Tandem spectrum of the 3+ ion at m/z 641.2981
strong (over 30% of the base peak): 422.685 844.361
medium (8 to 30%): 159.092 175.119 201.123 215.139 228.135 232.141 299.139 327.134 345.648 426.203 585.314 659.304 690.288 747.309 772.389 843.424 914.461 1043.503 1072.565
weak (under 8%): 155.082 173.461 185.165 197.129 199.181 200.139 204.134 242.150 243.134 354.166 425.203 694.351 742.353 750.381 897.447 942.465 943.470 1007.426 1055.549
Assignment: YYVLGATFYPGPEC(+57.02)ER
Estimated probability: 0.90
Modifications: carbamidomethylation on C14
Chemical formula: C89H124N20O26S
Calculated monoisotopic mass: 1920.8716 Da
Error: +0.4 ppm
Share of listed intensity explained: 54%
Bonds covered: 7 of 15
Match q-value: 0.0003
Observed mass: 1920.872 Da
Stretches of unproven order: L4-F8, P12-E15
Marked peaks: 175.119 [y1], 690.288 [y5], 345.648 [y5^2], 747.309 [y6], 844.361 [y7], 422.685 [y7^2], 1007.426 [y8], 327.134 [b2], 426.203 [b3], 750.381 [b7-H2O], 897.447 [b8-H2O], 299.139 [a2], 155.082 [internal PG], 242.150 [internal LGA]

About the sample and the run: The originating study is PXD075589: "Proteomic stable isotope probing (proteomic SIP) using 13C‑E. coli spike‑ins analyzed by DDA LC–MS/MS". enzyme=trypsin. The measurements used Orbitrap Fusion as the mass spectrometer and HCD for fragmentation.